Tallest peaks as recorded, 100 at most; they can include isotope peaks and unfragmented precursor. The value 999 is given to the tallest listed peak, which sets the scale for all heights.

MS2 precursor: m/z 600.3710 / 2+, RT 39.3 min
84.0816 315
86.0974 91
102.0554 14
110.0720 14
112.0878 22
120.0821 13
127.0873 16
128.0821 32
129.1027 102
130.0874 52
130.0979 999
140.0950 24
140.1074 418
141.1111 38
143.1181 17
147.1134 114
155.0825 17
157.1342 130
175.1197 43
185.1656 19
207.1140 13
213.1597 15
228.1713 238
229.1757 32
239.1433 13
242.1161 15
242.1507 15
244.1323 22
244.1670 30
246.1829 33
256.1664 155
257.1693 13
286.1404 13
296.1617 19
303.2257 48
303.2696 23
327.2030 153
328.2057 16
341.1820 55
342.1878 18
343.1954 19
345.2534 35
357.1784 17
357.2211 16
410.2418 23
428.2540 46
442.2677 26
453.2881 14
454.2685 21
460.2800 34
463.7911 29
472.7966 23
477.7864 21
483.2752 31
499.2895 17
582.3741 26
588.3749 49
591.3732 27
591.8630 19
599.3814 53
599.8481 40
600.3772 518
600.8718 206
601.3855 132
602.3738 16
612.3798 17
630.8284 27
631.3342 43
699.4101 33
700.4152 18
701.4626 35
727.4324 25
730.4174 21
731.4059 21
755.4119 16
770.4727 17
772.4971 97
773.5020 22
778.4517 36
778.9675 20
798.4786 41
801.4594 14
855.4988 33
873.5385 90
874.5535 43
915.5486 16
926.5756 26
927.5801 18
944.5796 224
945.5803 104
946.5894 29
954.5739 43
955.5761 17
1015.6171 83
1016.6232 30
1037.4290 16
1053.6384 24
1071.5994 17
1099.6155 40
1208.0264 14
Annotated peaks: y1 +K = 147.1134 | y2 +V = 246.1829 | y3 +V = 345.2534 | y4 +D = 460.2800 | y5 +K = 588.3749 | y6 +L = 701.4626 | y7 +A = 772.4971 | y8 +T = 873.5385 | y9 +A = 944.5796 | y9^2 = 472.7966 | y10 +A = 1015.6171 | b2 +K[+56.0262]A = 256.1664 | b3 +A = 327.2030 | b4 +T = 428.2540 | b5 +A = 499.2895 | b6 +L = 612.3798 | b8 +KD = 855.4988 | b9 +V = 954.5739 | b9^2 = 477.7864 | b10 +V = 1053.6384 | y1-18 = 129.1027 | y1-17 = 130.0874 | y4-18 = 442.2677 | y9-18 = 926.5756 | y9-18^2 = 463.7911 | b2-17 = 239.1433 | b4-18 = 410.2418 | a1 = 157.1342 | a2 = 228.1713 | p-18^2 = 591.3732 | p-17^2 = 591.8630 | p^2 = 600.3772 | int(AAT) = 244.1323 | K-17 immonium = 84.0816 | L/I immonium = 86.0974 | a2 iso1 = 229.1757 | b2 iso1 = 257.1693 | b3 iso1 = 328.2057 | y7 iso1 = 773.5020 | y9-18 iso1 = 927.5801 | y9 iso1 = 945.5803 | y9 iso2 = 946.5894 | b9 iso1 = 955.5761 | y10 iso1 = 1016.6232
Putative peptide: K[+56.0262]AATALKDVVK
Conf.: 85%
Other possibilities: none found
Mods: propionylation on K1; Elemental formula: C54H98N14O16; Theoretical neutral mass: 1198.7285 Da; Cleavages seen: 10 of 10; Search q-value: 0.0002; Protein: Protein disulfide-isomerase A6 (PDIA6, Q15084); Residues: 67-77; Order taken from the database: none

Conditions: The biological source of the sample is Homo sapiens. Protein cleavage by trypsin. Mass spectrometer: Q Exactive HF. Fragmentation method: HCD.